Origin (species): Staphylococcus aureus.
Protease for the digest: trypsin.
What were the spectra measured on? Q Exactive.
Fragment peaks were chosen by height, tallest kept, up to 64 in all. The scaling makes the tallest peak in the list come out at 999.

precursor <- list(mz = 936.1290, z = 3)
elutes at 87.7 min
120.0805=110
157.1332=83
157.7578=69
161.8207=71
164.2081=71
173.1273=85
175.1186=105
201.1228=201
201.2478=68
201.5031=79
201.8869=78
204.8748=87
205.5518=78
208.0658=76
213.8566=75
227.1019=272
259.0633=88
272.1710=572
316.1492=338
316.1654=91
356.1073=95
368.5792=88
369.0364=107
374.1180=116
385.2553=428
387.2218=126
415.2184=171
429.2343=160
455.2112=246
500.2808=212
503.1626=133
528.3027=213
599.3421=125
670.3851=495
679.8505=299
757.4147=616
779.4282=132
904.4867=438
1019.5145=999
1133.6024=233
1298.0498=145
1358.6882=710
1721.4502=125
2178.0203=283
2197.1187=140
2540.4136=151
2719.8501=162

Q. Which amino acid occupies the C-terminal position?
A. The residue is arginine (R).

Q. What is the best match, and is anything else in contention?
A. VTDVISFALEEDEPEIDFSGLDIPR (prob. 99%)

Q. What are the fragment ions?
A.
120.08: Imm-F
173.13: a2
175.12: y1
201.12: b2
227.10: internal EP
272.17: y2
316.15: b3
356.11: internal EED-H2O
374.12: internal EED
385.26: y3
387.22: a4
415.22: b4
429.23: internal TDVI
455.21: internal PEID
500.28: y4
503.16: internal EEDE
528.30: b5
670.39: y6
679.85: y12++
757.41: y7
904.49: y8
1019.51: y9
1358.69: y12

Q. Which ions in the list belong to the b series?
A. b2, b3, b4 and b5.